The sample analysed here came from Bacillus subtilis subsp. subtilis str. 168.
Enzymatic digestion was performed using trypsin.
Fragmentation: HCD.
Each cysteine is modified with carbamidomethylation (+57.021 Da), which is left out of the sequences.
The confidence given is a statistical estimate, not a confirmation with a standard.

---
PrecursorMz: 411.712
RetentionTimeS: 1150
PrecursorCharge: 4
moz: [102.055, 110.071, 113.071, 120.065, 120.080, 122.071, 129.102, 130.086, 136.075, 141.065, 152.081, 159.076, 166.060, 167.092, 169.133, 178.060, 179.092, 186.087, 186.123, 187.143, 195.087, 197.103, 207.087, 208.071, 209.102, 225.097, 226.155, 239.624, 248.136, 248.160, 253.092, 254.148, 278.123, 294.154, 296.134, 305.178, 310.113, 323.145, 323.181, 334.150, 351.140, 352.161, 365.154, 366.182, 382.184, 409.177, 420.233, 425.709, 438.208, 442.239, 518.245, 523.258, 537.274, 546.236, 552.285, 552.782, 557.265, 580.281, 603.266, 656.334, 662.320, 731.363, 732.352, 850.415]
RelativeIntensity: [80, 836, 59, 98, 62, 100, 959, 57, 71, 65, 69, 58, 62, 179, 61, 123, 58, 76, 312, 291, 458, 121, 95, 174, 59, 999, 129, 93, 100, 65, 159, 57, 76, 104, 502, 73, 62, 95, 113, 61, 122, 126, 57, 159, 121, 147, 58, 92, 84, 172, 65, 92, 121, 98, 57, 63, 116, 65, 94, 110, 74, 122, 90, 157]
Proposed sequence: SHANIGTIGHVDHGKT, 99%
Modified residues: none | Chemical formula: C69H110N24O23 | Calculated mass: 1642.8176 Da | Bond coverage: 11 of 15 | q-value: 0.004 | From protein: Elongation factor Tu (tuf, P33166) | Location: 11-26 | Order not shown by the fragments: S1-H2, N4-I5, T7-I8, G9-H10
Matched peaks:
120.07 y1
248.16 y2
305.18 y3
442.24 y4
557.27 y5
656.33 y6
850.42 y8
425.71 y8++
225.10 b2
296.13 b3
523.26 b5
580.28 b6
102.06 y1-H2O
552.29 y11-H2O++
207.09 b2-H2O
278.12 b3-H2O
197.10 a2
294.15 int(GHV)
310.11 int(DHG)
323.15 int(HAN)
323.18 int(HGK)
352.16 int(HVD)
438.21 int(DHGK)
110.07 Imm-H
552.78 y11-H2O++ isotope